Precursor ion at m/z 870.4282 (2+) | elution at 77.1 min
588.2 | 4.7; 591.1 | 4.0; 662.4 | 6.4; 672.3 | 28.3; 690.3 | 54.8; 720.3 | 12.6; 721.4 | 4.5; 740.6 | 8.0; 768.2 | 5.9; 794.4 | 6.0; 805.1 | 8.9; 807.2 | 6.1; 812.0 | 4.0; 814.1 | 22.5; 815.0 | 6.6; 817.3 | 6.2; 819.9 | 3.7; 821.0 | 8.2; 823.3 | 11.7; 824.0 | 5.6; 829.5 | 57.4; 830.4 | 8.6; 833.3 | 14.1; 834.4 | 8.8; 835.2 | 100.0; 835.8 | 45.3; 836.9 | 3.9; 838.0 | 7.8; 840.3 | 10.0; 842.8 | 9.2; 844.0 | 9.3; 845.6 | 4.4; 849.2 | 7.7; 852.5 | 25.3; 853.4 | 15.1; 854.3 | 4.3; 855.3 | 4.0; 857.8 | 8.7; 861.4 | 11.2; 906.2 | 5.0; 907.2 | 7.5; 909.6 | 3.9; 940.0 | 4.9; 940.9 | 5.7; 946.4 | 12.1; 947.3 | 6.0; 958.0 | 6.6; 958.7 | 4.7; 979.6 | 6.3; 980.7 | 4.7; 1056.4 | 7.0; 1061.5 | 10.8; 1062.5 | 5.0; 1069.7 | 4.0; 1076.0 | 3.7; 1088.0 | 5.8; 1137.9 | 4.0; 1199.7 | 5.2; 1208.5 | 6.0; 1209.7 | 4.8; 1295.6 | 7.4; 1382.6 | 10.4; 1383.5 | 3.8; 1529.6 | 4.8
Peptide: IPFSSFDILSDDEVR
Confidence in the match: very likely
Chemical formula: C78H118N18O27; Monoisotopic mass: 1738.8414 Da; Share of listed intensity explained: 22%; Neutral mass: 1738.842 Da; Residues the ladder does not order: S10-R15
Assignments:
ion	m/z
y6	720.3
y6 isotope	721.4
b7	794.4
y14-H2O²⁺	805.1
y14²⁺	814.1
y7	833.3
y7 isotope	834.4
p-H2O²⁺	861.4
y8	946.4
y8 isotope	947.3
y9	1061.5
y9 isotope	1062.5
y10	1208.5
y10 isotope	1209.7
y11	1295.6
y12	1382.6
y12 isotope	1383.5
y13	1529.6

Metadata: Digestion protease: trypsin. MS/MS fragmentation: CID. Low-resolution MS/MS; allow 0.5 m/z on fragment masses.